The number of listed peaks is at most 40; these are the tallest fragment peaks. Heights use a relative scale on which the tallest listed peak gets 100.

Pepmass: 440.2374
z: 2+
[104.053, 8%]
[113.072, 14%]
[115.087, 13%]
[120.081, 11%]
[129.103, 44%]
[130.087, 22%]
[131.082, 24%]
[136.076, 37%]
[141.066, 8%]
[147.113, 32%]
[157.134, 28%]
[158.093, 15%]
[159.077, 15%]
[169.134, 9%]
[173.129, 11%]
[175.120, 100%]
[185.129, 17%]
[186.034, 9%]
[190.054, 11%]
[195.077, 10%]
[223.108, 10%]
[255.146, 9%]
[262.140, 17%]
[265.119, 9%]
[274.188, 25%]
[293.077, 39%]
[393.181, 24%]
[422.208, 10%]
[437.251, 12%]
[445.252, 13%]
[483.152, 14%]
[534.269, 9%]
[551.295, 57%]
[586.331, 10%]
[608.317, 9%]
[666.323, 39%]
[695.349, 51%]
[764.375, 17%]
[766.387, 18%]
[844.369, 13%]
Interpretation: LASYQAAR (confident)
Modifications: none
Calculated mass: 878.4610 Da
Matched intensity: 34%
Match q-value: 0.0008
Source protein: Myc proto-oncogene protein (MYC, P01106)
Neutral mass: 878.460 Da
Labelled peaks:
imm(Y) 136.076
a2 157.134
y1-NH3 158.093
y1 175.120
b2 185.129
y4 445.252
y5 608.317
y6 695.349
y7 766.387

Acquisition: Organism of origin: Homo sapiens. Digestion: trypsin. The instrument in this experiment was Q Exactive. Fragment m/z values are singly charged equivalents where a charge could be assigned, and as recorded otherwise.